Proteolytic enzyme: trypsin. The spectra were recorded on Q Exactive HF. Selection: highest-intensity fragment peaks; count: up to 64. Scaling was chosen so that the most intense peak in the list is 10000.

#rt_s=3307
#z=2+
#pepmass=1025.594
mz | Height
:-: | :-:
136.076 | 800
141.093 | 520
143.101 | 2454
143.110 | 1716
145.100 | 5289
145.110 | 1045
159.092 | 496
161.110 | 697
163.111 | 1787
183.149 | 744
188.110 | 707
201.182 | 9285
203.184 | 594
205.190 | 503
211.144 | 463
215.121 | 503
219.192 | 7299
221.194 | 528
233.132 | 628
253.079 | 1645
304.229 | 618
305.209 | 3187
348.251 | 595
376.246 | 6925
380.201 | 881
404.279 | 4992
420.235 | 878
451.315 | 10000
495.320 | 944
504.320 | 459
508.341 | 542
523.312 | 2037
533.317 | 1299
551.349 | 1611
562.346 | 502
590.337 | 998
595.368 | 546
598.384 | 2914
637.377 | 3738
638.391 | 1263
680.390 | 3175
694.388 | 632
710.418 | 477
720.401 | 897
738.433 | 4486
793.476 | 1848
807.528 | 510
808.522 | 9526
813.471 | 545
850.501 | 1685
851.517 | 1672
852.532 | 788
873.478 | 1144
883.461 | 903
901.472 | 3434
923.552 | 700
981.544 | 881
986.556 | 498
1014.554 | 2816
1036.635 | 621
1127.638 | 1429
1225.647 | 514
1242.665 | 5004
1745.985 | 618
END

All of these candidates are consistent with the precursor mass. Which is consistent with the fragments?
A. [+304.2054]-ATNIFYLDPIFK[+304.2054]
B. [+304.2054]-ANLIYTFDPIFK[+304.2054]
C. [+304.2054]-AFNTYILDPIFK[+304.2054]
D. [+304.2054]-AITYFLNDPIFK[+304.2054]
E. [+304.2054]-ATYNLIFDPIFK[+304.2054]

C

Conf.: 0.99
Identified fragments: 451.315 = y1; 808.522 = y4; 376.246 = b1; 1242.665 = b8; 901.472 = b5; 305.209 = intact tag; 598.384 = y2; 1014.554 = b6; 523.312 = b2; 1127.638 = b7; 873.478 = a5; 495.320 = a2; 883.461 = b5-H2O; 720.401 = b4-H2O; 136.076 = immonium Y; 923.552 = y5; 1036.635 = y6; 348.251 = a1; 1225.647 = b8-NH3; 986.556 = a6